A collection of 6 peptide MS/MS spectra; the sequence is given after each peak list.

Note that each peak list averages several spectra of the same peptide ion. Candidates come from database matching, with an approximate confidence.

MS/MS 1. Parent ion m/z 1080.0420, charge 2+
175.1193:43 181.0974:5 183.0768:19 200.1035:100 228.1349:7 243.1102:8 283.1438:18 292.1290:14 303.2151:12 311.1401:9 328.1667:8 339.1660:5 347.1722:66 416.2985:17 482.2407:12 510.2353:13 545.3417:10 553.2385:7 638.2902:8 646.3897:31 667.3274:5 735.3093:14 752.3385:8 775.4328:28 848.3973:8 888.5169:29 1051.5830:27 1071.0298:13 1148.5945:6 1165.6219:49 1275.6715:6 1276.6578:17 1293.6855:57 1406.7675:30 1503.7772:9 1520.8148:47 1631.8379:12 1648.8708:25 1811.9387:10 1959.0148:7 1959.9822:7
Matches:
1. AQFYQN[Deamidated]LQNYLETELKR | 0.95
Explained intensity: 84%; Bond coverage: 15 of 16
Annotation:
- y1, 175.1193
- y2, 303.2151
- y3, 416.2985
- y4, 545.3417
- y5, 646.3897
- y6, 775.4328
- y7, 888.5169
- y8, 1051.5830
- y9, 1165.6219
- y10, 1293.6855
- y11, 1406.7675
- y15, 1959.9822
- b2, 200.1035
- b3, 347.1722
- b4, 510.2353
- b5, 638.2902
- y9-NH3, 1148.5945
- y10-H2O, 1275.6715
- y10-NH3, 1276.6578
- y12-H2O, 1503.7772
- y13-H2O, 1631.8379
- b2-NH3, 183.0768
- b6-H2O, 735.3093
- b7-H2O, 848.3973
- a4, 482.2407
- p-H2O 2+, 1071.0298
- int(QN), 243.1102
- int(FY-CO), 283.1438
- int(YQ), 292.1290
- int(FY), 311.1401

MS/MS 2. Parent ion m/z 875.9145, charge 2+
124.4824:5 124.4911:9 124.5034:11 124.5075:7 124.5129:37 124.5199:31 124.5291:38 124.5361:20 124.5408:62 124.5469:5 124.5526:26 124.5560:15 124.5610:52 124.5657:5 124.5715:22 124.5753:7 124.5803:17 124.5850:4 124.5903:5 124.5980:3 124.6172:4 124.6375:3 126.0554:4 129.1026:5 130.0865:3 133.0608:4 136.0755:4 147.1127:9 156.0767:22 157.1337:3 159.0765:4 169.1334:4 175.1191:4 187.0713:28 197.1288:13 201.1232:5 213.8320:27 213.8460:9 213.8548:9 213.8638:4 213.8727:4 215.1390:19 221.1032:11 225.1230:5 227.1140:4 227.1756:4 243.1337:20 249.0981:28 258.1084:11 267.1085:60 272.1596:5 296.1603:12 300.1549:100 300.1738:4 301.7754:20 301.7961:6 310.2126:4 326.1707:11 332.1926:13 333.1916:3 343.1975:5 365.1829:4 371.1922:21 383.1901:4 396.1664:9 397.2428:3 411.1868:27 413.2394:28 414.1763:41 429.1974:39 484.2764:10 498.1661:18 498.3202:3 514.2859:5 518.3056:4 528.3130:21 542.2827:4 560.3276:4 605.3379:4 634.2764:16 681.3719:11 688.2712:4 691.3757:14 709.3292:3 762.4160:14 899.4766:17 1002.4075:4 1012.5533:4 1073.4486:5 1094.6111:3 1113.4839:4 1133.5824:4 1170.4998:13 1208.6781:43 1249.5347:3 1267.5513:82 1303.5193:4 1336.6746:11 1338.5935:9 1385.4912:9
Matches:
1. DALLAPPAWQEGGSMAH | 0.99
Explained intensity: 24%; Bond coverage: 10 of 16
Annotation:
- y1, 156.0767
- y2, 227.1140
- y7, 688.2712
- y9, 1002.4075
- y10, 1073.4486
- y11, 1170.4998
- y12, 1267.5513
- y12 2+, 634.2764
- y13, 1338.5935
- b2, 187.0713
- b3, 300.1549
- b4, 413.2394
- b5, 484.2764
- y12-H2O, 1249.5347
- a2, 159.0765
- a3, 272.1596
- int(PPAWQE), 709.3292

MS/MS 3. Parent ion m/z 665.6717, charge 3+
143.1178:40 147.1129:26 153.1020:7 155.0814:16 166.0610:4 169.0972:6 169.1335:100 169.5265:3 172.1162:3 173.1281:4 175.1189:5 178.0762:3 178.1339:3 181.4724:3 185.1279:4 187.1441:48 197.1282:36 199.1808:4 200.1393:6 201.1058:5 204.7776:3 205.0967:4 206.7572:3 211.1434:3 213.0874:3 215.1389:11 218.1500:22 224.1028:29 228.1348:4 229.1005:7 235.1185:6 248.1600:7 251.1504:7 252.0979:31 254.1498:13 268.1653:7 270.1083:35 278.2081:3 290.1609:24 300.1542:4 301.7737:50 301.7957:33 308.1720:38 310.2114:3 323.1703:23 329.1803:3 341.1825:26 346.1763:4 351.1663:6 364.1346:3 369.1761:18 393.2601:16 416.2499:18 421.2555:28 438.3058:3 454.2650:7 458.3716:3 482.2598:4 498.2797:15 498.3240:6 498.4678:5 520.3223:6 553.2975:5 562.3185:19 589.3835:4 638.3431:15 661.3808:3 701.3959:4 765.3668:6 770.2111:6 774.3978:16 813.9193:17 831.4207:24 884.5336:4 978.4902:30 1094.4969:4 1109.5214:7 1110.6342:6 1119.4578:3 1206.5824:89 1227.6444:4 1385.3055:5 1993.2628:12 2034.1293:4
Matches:
1. DGPVLGLHPMFGPDSGSLAK | 0.99
Explained intensity: 40%; Bond coverage: 11 of 19
Annotation:
- y1, 147.1129
- y2, 218.1500
- y6, 562.3185
- y8, 774.3978
- y9, 831.4207
- y10, 978.4902
- y11, 1109.5214
- y12, 1206.5824
- y16 2+, 813.9193
- b3, 270.1083
- b4, 369.1761
- b5, 482.2598
- y2-H2O, 200.1393
- b3-H2O, 252.0979
- b4-H2O, 351.1663
- a4, 341.1825
- a5, 454.2650
- int(GPV), 254.1498
- int(GLH), 308.1720
- int(PVL), 310.2114
- int(GSLA), 329.1803
- int(LGLH), 421.2555

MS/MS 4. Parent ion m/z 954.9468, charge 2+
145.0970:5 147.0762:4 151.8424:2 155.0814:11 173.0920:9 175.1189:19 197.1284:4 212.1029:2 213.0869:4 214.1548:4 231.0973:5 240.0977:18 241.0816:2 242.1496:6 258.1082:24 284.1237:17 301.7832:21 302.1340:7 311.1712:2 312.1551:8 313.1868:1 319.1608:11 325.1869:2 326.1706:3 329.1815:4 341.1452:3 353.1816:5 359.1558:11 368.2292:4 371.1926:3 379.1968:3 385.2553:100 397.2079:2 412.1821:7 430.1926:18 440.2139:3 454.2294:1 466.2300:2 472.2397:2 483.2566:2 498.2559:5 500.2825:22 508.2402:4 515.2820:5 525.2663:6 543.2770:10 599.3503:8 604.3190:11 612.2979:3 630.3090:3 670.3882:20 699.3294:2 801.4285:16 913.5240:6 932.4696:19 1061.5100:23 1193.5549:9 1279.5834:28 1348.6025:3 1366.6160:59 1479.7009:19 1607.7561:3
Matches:
1. ATEQLSSMEMMAVDPLR | 0.99
Explained intensity: 85%; Bond coverage: 13 of 16
Annotation:
- y1, 175.1189
- y3, 385.2553
- y4, 500.2825
- y5, 599.3503
- y6, 670.3882
- y7, 801.4285
- y8, 932.4696
- y9, 1061.5100
- y11, 1279.5834
- y12, 1366.6160
- y13, 1479.7009
- y14, 1607.7561
- b2, 173.0920
- b3, 302.1340
- b4, 430.1926
- b5, 543.2770
- b6, 630.3090
- y3-NH3, 368.2292
- y4-NH3, 483.2566
- y12-H2O, 1348.6025
- b2-H2O, 155.0814
- b3-H2O, 284.1237
- b4-H2O, 412.1821
- b5-H2O, 525.2663
- b6-H2O, 612.2979
- b7-H2O, 699.3294
- a2, 145.0970
- a5, 515.2820
- int(DP), 213.0869
- int(QL-CO), 214.1548
- int(TE), 231.0973
- int(EQ-H2O), 240.0977
- int(QL), 242.1496
- int(EQ), 258.1082
- int(QLS-H2O), 311.1712
- int(VDP), 312.1551
- int(DPL), 326.1706
- int(QLS), 329.1815
- int(TEQ-H2O), 341.1452
- int(EQL-H2O), 353.1816
- int(TEQ), 359.1558
- int(EQL), 371.1926
- int(TEQL), 472.2397

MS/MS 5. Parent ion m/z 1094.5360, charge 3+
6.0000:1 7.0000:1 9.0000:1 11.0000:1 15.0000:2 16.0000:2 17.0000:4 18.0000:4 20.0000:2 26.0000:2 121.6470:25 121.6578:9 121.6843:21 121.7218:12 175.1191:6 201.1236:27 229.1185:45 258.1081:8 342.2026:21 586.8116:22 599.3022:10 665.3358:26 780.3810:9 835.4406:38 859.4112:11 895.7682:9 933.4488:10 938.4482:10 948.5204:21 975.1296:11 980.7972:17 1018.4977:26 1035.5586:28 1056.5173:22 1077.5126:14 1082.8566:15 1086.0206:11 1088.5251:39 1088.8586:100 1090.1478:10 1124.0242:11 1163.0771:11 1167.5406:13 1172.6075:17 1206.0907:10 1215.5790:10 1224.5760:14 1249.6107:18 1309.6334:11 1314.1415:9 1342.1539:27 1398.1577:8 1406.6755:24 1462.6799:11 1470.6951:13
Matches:
1. DLLQEGQSSGFRVFGTGGTGDHSLGLGASAFGR | 0.90
Explained intensity: 70%; Bond coverage: 14 of 32
Annotation:
- y1, 175.1191
- y7, 665.3358
- y9, 835.4406
- y10, 948.5204
- y11, 1035.5586
- y12, 1172.6075
- y12 2+, 586.8116
- y17 2+, 780.3810
- y19 2+, 859.4112
- y25 2+, 1206.0907
- y26 2+, 1249.6107
- y28 2+, 1342.1539
- y29 2+, 1406.6755
- y30 2+, 1470.6951
- y30 3+, 980.7972
- y31 3+, 1018.4977
- b2, 229.1185
- b3, 342.2026
- b5, 599.3022
- b22 2+, 1124.0242
- b23 2+, 1167.5406
- y29-NH3 2+, 1398.1577
- b24-NH3 2+, 1215.5790
- a2, 201.1236
- p-H2O 3+, 1088.5251
- p-NH3 3+, 1088.8586
- int(QE), 258.1081

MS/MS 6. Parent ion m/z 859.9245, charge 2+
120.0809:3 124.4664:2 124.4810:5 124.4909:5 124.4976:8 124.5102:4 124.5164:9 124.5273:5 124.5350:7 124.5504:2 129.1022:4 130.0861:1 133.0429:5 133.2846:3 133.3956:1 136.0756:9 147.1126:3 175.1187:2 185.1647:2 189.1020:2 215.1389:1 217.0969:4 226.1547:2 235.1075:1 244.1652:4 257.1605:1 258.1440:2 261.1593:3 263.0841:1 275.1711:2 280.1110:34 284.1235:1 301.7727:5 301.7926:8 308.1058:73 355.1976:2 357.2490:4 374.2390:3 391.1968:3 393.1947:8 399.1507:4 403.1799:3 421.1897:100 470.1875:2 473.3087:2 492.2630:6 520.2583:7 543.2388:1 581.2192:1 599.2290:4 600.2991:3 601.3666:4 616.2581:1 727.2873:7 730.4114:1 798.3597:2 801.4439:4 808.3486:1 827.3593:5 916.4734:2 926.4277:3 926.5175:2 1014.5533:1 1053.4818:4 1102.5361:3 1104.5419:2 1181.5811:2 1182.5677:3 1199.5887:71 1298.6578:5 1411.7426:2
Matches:
1. C[Carbamidomethyl]FLVPGEDAEQVVQK | 0.99
Explained intensity: 73%; Bond coverage: 12 of 14
Annotation:
- y1, 147.1126
- y2, 275.1711
- y3, 374.2390
- y4, 473.3087
- y5, 601.3666
- y6, 730.4114
- y7, 801.4439
- y8, 916.4734
- y10, 1102.5361
- y11, 1199.5887
- y11 2+, 600.2991
- y12, 1298.6578
- y13, 1411.7426
- b2, 308.1058
- b3, 421.1897
- b4, 520.2583
- y1-H2O, 129.1022
- y1-NH3, 130.0861
- y2-H2O, 257.1605
- y2-NH3, 258.1440
- y11-H2O, 1181.5811
- y11-NH3, 1182.5677
- b3-H2O, 403.1799
- a1, 133.0429
- a2, 280.1110
- a3, 393.1947
- a4, 492.2630
- int(FL), 261.1593
- int(PGE), 284.1235
- int(PGED), 399.1507
- int(PGEDA), 470.1875
- int(PGEDAE), 599.2290
- imm. F, 120.0809

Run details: This one is from Escherichia coli. Fragmentation used: HCD.